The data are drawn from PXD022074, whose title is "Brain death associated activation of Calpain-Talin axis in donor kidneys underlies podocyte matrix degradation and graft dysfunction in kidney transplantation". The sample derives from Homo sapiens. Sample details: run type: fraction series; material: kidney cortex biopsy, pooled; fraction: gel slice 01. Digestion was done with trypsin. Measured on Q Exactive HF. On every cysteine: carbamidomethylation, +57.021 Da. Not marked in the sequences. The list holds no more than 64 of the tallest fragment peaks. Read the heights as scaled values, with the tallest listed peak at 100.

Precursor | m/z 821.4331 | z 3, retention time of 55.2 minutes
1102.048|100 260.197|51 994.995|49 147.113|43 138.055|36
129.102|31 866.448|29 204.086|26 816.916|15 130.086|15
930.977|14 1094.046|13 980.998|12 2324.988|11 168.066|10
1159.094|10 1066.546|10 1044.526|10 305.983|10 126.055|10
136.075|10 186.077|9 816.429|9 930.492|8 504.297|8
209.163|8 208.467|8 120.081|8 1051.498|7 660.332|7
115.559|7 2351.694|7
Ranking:
1. RAYIPNFESGRNNLVQEVDLK (90%)
Modifications: none
Formula: C108H172N32O34
Monoisotopic mass: 2461.2714 Da
Explained intensity: 63%
Backbone bonds with an ion: 8 of 20
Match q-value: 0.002
Protein: Low-density lipoprotein receptor-related protein 2 (LRP2, P98164)
Residues: 4117-4137
Organism: Homo sapiens
Measured neutral mass: 2461.277 Da
Stretches of unproven order: R1-I4, P5-L14
Fragment matches:
* 1102.048 = b19^2
* 260.197 = y2
* 994.995 = b17^2
* 147.113 = y1
* 129.102 = y1-18
* 866.448 = b15^2
* 816.916 = b14^2
* 130.086 = y1-17
* 1044.526 = b18^2
* 136.075 = Imm-Y
* 930.492 = b16^2
* 504.297 = b4
* 120.081 = Imm-F